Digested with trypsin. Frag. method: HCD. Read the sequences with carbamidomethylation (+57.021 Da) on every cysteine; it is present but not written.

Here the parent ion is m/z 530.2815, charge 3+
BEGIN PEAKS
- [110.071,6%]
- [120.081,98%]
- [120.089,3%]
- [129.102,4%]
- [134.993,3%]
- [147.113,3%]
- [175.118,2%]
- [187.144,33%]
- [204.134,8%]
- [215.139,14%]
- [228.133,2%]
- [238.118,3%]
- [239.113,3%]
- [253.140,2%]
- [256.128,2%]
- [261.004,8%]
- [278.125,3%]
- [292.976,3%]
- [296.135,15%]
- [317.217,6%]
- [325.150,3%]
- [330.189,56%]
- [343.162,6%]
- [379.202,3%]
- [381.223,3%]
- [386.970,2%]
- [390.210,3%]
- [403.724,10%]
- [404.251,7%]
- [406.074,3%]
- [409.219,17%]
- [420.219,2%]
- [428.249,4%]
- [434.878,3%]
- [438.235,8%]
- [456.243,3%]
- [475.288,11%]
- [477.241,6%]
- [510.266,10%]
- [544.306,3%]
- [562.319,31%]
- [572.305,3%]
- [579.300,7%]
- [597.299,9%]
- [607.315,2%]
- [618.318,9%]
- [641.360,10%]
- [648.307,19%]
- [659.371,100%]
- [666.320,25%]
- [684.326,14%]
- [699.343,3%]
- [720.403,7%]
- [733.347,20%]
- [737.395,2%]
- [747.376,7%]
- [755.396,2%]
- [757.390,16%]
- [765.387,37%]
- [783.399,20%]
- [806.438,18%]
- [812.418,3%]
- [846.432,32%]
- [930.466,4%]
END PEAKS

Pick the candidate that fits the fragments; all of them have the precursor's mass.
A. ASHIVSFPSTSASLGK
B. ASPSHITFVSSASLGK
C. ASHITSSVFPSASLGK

ASHITSSVFPSASLGK, choice C. The matched b and y ions number 9 for A, 8 for B and 17 for C.

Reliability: very strong, 99%
Annotated peaks:
y1	147.113
y2	204.134
y3	317.217
y4	404.251
y5	475.288
y6	562.319
y7	659.371
y7^2	330.189
y8	806.438
y8^2	403.724
b3	296.135
b4	409.219
b5	510.266
b6	597.299
b7	684.326
b8	783.399
b9	930.466
y1-18	129.102
y6-18	544.306
y7-18	641.360
b3-18	278.125
b7-18	666.320
b8-18	765.387
a4	381.223
internal IT-28	187.144
internal IT	215.139
internal PSA-18	238.118
internal PSA	256.128
internal PSAS	343.162
internal PSASL	456.243
imm. H	110.071
imm. F	120.081